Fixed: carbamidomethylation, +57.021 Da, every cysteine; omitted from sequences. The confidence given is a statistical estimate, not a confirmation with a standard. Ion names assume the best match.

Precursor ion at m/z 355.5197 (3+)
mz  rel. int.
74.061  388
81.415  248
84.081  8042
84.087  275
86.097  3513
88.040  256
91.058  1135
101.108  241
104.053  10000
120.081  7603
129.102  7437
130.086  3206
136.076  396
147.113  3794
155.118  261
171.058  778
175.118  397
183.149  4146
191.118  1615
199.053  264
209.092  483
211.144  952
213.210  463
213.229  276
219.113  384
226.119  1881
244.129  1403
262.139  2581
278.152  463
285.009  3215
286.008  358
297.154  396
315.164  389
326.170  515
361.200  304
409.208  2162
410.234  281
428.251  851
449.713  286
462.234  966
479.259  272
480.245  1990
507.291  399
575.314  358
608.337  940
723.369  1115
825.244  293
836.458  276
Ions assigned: y1²⁺ = 74.061, imm. K-NH3 = 84.081, imm. L/I = 86.097, imm. D = 88.040, imm. K = 101.108, imm. M = 104.053, imm. F = 120.081, y1-H2O = 129.102, y1-NH3 = 130.086, y1 = 147.113, internal PL-CO = 183.149, internal AF-CO = 191.118, internal PL = 211.144, internal AF = 219.113, y2-H2O = 244.129, y2 = 262.139, internal DKA = 315.164, internal PLD = 326.170, y3 = 409.208, internal LDKA = 428.251, y4-H2O = 462.234, y4 = 480.245, y5 = 608.337, y6 = 723.369, y7 = 836.458
Possible identities:
1. MPLDKAFDK	99%
Precursor error: +0.1 ppm
Share of listed intensity explained: 83%
Residues the ladder does not order: M1-P2

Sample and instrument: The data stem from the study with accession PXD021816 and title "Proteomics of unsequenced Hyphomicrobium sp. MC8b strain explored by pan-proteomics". Origin (species): Hyphomicrobium sp. MC8b. Conditions of this sample: strain: MC8b; material: cells; medium: mineral minimal medium; time: exponential phase; genome: PRJEB40967. Proteolysis was carried out with trypsin. The instrument used was Q Exactive HF.